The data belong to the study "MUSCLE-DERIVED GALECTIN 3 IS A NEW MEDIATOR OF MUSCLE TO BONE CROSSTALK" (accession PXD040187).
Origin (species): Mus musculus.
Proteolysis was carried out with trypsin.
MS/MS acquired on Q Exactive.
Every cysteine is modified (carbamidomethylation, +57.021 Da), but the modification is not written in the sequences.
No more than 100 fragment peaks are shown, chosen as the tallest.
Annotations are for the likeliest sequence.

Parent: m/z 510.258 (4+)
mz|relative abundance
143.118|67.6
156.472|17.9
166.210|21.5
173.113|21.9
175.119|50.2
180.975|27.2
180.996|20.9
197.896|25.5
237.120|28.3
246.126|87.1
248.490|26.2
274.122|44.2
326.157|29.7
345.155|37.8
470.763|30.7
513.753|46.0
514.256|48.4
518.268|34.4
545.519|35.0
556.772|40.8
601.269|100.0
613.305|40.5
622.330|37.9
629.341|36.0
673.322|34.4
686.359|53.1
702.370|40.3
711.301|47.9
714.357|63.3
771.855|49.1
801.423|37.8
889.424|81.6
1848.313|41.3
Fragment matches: 175.119 y1; 513.753 y8 2+; 514.256 y8 2+ M+1; 518.268 y4; 601.269 b5; 613.305 y11 2+; 686.359 a6; 714.357 b6; 889.424 y7
Candidate: ERNSNLVGAAHEELQQSR
Assignment confidence: 90%
Modifications: none; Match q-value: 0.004; Protein match: Prelamin-A/C (Lmna, P48678); Residues the ladder does not order: E1-N5, G8-A10, E12-L14, Q15-S17